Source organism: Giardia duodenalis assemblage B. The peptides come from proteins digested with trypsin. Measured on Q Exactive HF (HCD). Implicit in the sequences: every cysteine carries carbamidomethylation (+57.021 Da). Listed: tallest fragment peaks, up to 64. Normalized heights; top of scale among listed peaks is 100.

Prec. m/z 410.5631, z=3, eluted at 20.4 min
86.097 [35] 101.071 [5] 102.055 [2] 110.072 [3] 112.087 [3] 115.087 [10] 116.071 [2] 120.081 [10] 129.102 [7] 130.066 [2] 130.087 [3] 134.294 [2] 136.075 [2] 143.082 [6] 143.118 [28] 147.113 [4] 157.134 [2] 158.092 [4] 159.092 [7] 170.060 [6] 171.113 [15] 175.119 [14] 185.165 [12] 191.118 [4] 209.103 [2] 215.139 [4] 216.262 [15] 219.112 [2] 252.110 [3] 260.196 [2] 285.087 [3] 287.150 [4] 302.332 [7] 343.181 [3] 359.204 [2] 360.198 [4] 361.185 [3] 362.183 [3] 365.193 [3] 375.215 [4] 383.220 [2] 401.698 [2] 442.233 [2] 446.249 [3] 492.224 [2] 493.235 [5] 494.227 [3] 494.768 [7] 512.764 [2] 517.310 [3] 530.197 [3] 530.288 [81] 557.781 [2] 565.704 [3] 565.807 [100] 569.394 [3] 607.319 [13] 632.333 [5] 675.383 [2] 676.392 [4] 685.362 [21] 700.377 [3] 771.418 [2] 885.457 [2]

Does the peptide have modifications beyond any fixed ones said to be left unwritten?
No modifications to list.

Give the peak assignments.
y1 175.119, y3 360.198, y6 685.362, y6^2 343.181, y8^2 494.768, y9^2 530.288, y10^2 565.807, b2 171.113, y1-NH3 158.092, a2 143.118, internal-AA-CO 115.087, internal-AA 143.082, internal-AF-CO 191.118, internal-AF 219.112, internal-AFR 375.215, internal-AAFR 446.249, immonium E 102.055, immonium R-NH3 112.087, immonium F 120.081

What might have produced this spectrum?
VAAFRPVENAR
Estimated confidence: confident, 99%